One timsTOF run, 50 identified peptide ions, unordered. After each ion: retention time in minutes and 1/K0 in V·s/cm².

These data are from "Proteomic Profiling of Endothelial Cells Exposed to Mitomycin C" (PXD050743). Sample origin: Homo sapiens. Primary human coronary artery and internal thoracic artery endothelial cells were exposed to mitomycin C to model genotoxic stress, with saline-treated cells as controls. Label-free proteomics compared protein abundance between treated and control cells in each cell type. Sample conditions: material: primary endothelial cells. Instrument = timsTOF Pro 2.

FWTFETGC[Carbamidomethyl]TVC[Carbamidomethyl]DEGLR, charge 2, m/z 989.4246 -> 1/K0 1.139, RT 46.5 min
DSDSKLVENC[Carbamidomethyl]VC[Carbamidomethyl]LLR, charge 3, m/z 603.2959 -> 1/K0 0.853, RT 33.7 min
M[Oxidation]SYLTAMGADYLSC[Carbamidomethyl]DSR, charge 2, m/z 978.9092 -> 1/K0 1.142, RT 40.3 min
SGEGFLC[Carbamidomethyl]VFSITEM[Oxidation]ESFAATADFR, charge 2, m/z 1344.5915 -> 1/K0 1.363, RT 62.2 min
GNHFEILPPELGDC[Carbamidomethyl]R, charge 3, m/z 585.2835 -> 1/K0 0.796, RT 40.6 min
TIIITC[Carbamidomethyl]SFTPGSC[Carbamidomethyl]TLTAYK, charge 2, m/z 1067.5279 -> 1/K0 1.206, RT 47.5 min
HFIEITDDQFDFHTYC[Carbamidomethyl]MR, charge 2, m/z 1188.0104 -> 1/K0 1.354, RT 45.3 min
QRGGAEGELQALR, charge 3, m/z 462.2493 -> 1/K0 0.790, RT 15.8 min
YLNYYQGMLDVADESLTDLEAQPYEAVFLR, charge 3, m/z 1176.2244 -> 1/K0 1.148, RT 63.6 min
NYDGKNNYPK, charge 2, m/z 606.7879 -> 1/K0 0.924, RT 6.6 min
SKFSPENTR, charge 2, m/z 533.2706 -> 1/K0 0.864, RT 7.2 min
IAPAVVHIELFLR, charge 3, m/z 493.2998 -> 1/K0 0.781, RT 54.2 min
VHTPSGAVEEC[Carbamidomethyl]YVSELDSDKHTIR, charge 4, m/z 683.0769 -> 1/K0 0.934, RT 26.1 min
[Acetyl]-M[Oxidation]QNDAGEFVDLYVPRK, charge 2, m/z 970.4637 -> 1/K0 1.165, RT 42.8 min
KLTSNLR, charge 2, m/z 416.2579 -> 1/K0 0.803, RT 7.5 min
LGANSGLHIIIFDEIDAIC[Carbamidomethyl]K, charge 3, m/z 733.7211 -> 1/K0 0.890, RT 59.3 min
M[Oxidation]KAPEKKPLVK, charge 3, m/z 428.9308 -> 1/K0 0.820, RT 5.8 min
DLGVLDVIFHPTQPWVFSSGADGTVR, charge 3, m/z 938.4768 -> 1/K0 1.006, RT 63.1 min
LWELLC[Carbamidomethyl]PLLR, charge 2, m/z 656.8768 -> 1/K0 0.967, RT 61.2 min
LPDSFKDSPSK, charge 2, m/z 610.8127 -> 1/K0 0.924, RT 12.5 min
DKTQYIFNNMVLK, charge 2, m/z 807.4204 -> 1/K0 1.076, RT 40.6 min
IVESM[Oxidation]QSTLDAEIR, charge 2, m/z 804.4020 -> 1/K0 1.038, RT 22.4 min
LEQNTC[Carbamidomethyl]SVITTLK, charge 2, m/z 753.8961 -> 1/K0 1.050, RT 27.1 min
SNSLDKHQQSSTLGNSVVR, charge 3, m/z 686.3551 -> 1/K0 0.888, RT 11.6 min
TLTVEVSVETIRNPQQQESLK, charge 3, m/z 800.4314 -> 1/K0 1.008, RT 35.6 min
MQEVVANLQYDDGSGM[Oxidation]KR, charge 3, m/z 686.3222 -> 1/K0 0.922, RT 22.2 min
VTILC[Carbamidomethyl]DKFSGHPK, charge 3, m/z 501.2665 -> 1/K0 0.779, RT 18.4 min
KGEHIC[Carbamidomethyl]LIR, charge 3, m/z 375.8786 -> 1/K0 0.749, RT 13.1 min
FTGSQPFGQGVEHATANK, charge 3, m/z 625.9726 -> 1/K0 0.884, RT 18.4 min
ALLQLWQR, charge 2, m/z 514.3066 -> 1/K0 0.851, RT 43.2 min
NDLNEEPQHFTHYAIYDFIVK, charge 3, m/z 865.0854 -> 1/K0 0.993, RT 49.3 min
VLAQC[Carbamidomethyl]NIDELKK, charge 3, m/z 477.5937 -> 1/K0 0.762, RT 17.8 min
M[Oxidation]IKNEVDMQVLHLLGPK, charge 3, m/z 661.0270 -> 1/K0 0.938, RT 45.1 min
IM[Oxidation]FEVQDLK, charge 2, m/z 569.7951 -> 1/K0 0.907, RT 34.1 min
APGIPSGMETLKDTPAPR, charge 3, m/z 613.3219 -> 1/K0 0.931, RT 29.0 min
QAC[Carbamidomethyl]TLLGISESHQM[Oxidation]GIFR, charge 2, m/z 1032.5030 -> 1/K0 1.282, RT 38.8 min
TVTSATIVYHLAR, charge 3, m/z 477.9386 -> 1/K0 0.825, RT 28.5 min
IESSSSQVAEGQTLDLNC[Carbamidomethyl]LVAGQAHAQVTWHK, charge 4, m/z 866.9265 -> 1/K0 1.050, RT 43.0 min
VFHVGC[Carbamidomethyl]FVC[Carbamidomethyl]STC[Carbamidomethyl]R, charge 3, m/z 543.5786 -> 1/K0 0.786, RT 28.1 min
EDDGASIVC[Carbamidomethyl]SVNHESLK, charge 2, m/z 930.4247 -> 1/K0 1.117, RT 23.7 min
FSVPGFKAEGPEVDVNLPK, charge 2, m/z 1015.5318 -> 1/K0 1.205, RT 47.0 min
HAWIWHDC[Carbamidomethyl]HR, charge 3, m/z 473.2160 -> 1/K0 0.760, RT 12.8 min
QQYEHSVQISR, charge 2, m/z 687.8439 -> 1/K0 1.011, RT 10.3 min
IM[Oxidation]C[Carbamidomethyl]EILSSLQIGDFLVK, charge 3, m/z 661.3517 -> 1/K0 0.956, RT 61.3 min
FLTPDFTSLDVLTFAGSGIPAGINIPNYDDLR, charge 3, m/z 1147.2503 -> 1/K0 1.147, RT 63.5 min
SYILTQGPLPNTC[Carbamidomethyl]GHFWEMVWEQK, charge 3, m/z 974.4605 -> 1/K0 1.050, RT 58.1 min
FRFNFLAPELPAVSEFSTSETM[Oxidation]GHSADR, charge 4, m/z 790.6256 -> 1/K0 1.011, RT 57.1 min
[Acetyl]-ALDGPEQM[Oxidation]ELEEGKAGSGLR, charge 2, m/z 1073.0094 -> 1/K0 1.211, RT 30.1 min
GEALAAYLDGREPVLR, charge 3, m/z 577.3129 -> 1/K0 0.837, RT 39.9 min
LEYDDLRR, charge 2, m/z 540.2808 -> 1/K0 0.884, RT 13.8 min